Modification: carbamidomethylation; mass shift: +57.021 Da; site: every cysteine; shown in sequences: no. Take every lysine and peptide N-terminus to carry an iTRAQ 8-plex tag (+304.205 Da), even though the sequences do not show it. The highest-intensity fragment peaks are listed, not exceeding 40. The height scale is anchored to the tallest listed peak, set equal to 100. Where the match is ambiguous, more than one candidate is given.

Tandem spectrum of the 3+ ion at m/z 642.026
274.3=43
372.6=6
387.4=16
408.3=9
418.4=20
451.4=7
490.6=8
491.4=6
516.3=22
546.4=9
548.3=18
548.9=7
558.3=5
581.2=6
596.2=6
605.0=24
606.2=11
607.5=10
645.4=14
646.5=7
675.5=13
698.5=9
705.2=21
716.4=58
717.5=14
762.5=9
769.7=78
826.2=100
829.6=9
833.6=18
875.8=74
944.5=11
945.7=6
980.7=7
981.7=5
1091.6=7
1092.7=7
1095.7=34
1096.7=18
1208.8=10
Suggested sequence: LSGLSAFDIAEELVR
ID confidence: 99%
Modified residues: only the fixed ones | Intensity explained: 88% | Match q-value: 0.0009
Fragment ions:
826.2 b_13^2
769.7 b_12^2
875.8 b_14^2
716.4 y_6
274.3 y_2
1095.7 b_8
605.0 b_9^2
516.3 y_4
705.2 b_11^2
418.4 b_1
548.3 b_8^2
1096.7 b_8 M+1
833.6 b_6
387.4 y_3
645.4 y_5
717.5 y_6 M+1
675.5 b_4
944.5 y_8
1208.8 b_9
546.4 y_9^2
698.5 y_6-18
829.6 y_7
762.5 b_5
646.5 y_5 M+1
1091.6 y_9
980.7 b_7
945.7 y_8 M+1

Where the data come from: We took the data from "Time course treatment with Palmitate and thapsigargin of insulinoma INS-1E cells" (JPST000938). In terms of species, the sample is from Rattus rattus. Conditions of this sample: material: INS-1E insulinoma cells; strain: INS-1E. Protease: trypsin. Mass spectrometer: LTQ Orbitrap Velos. Fragmentation method: CID. The fragment scans are low resolution (about ±0.5 m/z).